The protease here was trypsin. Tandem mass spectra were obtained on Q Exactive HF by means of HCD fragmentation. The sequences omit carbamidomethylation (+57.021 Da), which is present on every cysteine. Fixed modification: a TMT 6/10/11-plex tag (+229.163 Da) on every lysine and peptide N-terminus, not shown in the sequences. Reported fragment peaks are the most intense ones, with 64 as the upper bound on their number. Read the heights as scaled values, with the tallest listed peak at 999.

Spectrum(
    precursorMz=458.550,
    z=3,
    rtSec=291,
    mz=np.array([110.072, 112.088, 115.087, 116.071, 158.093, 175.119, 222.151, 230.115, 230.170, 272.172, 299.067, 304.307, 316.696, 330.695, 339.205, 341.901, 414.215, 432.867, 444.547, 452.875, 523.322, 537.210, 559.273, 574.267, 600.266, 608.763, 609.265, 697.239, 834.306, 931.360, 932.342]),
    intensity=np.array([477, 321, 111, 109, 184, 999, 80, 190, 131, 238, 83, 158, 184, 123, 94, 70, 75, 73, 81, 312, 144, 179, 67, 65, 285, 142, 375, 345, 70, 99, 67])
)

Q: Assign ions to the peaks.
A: y1+ (175.119); H immonium (110.072); y5+ (697.239); R-NH3 immonium (112.088); prec-NH3+++ (452.875); b8++ (600.266); y1-NH3+ (158.093); y4+ (537.210); b3-NH3+ (523.322); intact tag (230.170); b4-NH3++ (330.695); y7+ (931.360); b4++ (339.205); b2++ (222.151); y6+ (834.306)

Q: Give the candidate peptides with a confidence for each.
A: GRPHCSCDR
Probability correct: 0.95

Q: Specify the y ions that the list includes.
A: y1, y4, y5, y6 and y7.

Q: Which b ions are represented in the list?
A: b2, b4 and b8.